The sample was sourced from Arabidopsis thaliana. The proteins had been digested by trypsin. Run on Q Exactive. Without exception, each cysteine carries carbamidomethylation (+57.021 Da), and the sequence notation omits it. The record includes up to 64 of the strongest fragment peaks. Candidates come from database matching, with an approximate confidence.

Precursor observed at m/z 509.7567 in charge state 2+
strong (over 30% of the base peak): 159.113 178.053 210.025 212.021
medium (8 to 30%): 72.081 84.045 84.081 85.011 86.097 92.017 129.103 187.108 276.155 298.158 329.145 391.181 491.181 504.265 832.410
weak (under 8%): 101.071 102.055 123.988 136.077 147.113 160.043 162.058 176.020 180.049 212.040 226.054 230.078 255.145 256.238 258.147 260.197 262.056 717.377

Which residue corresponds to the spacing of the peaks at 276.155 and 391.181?
Here the gap is 115.026, a match for aspartate (D) with its residue mass of 115.027.

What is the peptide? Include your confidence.
SVDNVLDEK, 0.99

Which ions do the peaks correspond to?
72.081 (immonium V) | 84.045 (immonium E-H2O) | 84.081 (immonium K-NH3) | 86.097 (immonium L/I) | 102.055 (immonium E) | 129.103 (y(1)-H2O+) | 147.113 (y(1)+) | 159.113 (a(2)+) | 187.108 (b(2)+) | 258.147 (y(2)-H2O+) | 276.155 (y(2)+) | 329.145 (int VDN) | 391.181 (y(3)+) | 504.265 (y(4)+) | 717.377 (y(6)+) | 832.410 (y(7)+)

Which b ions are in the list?
b2.

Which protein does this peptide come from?
Protein CHUP1, chloroplastic (CHUP1, Q9LI74), residues 549 to 557 (other genes whose proteins hold it: 3).